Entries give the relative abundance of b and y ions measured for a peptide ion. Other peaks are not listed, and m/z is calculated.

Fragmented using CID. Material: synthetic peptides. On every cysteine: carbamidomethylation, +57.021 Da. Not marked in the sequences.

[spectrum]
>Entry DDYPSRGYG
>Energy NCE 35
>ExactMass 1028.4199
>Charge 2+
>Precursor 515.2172
[231.06] 50 "b2"
[296.12] 20 "y3"
[318.66] 60 "y6²⁺"
[394.12] 280 "b3"
[396.17] 10 "b7²⁺"
[400.19] 400 "y7²⁺"
[452.23] 20 "y4"
[457.70] 70 "y8²⁺"
[477.70] 240 "b8²⁺"
[491.18] 30 "b4"
[539.26] 50 "y5"
[636.31] 999 "y6"
[734.31] 40 "b6"
[791.33] 20 "b7"
[799.37] 110 "y7"

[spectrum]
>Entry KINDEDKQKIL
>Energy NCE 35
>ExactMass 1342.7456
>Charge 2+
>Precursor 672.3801
[245.19] 10 "y2"
[300.65] 10 "b5²⁺"
[356.23] 30 "b3"
[373.28] 40 "y3"
[471.26] 100 "b4"
[486.24] 230 "b8²⁺"
[494.77] 10 "y8²⁺"
[501.34] 30 "y4"
[550.29] 380 "b9²⁺"
[551.79] 40 "y9²⁺"
[600.30] 60 "b5"
[606.83] 999 "b10²⁺"
[608.33] 170 "y10²⁺"
[629.43] 120 "y5"
[715.33] 100 "b6"
[744.46] 40 "y6"
[843.42] 70 "b7"
[873.50] 90 "y7"
[971.48] 80 "b8"
[988.53] 20 "y8"
[1099.57] 30 "b9"
[1102.57] 40 "y9"
[1215.66] 90 "y10"

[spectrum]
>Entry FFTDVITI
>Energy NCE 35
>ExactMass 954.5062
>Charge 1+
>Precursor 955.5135
[396.19] 30 "b3"
[445.30] 20 "y4"
[511.22] 60 "b4"
[560.33] 20 "y5"
[610.29] 410 "b5"
[661.38] 40 "y6"
[723.37] 999 "b6"
[808.45] 40 "y7"
[824.42] 739 "b7"

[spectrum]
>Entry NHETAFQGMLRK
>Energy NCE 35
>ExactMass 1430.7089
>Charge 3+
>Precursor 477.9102
[191.08] 67 "b3²⁺"
[252.11] 300 "b2"
[274.17] 67 "y4²⁺"
[302.68] 200 "y5²⁺"
[303.21] 100 "y2"
[350.66] 100 "b6²⁺"
[366.71] 166 "y6²⁺"
[381.15] 100 "b3"
[414.69] 67 "b7²⁺"
[416.30] 200 "y3"
[440.25] 999 "y7²⁺"
[443.20] 266 "b8²⁺"
[526.29] 333 "y9²⁺"
[547.34] 133 "y4"
[553.24] 366 "b5"
[590.81] 966 "y10²⁺"
[604.36] 932 "y5"
[643.31] 233 "b11²⁺"
[659.34] 100 "y11²⁺"
[700.30] 233 "b6"
[732.42] 133 "y6"

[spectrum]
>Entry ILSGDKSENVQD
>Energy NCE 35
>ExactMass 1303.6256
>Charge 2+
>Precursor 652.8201
[227.18] 110 "b2"
[262.10] 170 "y2"
[314.21] 20 "b3"
[361.17] 50 "y3"
[371.23] 10 "b4"
[472.74] 80 "b9²⁺"
[475.21] 70 "y4"
[486.26] 60 "b5"
[496.22] 10 "y9²⁺"
[522.27] 210 "b10²⁺"
[539.74] 90 "y10²⁺"
[586.30] 999 "b11²⁺"
[596.28] 60 "y11²⁺"
[604.26] 40 "y5"
[614.35] 100 "b6"
[691.29] 40 "y6"
[701.38] 20 "b7"
[819.38] 30 "y7"
[830.43] 90 "b8"
[934.41] 20 "y8"
[944.47] 130 "b9"
[991.43] 60 "y9"
[1043.54] 769 "b10"
[1078.46] 350 "y10"